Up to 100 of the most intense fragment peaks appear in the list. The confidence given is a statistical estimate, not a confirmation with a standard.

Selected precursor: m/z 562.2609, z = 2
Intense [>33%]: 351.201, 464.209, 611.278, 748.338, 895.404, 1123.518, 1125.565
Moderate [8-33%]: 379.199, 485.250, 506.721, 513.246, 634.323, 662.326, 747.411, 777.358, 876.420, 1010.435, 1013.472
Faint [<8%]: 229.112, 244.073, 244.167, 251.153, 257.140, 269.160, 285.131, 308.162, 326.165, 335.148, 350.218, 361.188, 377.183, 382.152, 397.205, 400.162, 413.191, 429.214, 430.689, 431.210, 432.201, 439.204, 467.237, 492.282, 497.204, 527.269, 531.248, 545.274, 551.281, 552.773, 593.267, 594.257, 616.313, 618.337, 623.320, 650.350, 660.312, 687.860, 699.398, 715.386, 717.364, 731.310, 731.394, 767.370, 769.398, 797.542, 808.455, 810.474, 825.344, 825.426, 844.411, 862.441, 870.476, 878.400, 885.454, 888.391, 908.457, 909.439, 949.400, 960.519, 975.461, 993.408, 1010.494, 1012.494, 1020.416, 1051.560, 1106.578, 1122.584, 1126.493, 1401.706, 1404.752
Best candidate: LDFHFSSDR (prob. 99%)
Formula: C50H70N14O16; Calculated monoisotopic mass: 1122.5094 Da; Error: -1.9 ppm; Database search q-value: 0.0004; Organism: Homo sapiens; Order not shown by the fragments: S7-D8
Annotation: {"377.183": "y3", "400.162": "int DFH", "432.201": "int FHF", "439.204": "y7-H2O(2+)", "464.209": "y4", "485.250": "a4", "497.204": "y8-NH3(2+)", "513.246": "b4", "593.267": "y5-H2O", "594.257": "y5-NH3", "611.278": "y5", "660.312": "b5", "731.310": "y6-NH3", "748.338": "y6", "895.404": "y7", "949.400": "b8", "993.408": "y8-NH3", "1010.435": "y8", "1123.518": "precursor"}

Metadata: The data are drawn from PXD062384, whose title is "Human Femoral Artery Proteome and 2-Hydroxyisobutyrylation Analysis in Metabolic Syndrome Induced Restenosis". Organism(s): Homo sapiens. Digested with trypsin. Source instrument: timsTOF Pro. Charge deconvolution was applied to those fragments whose charge was readable.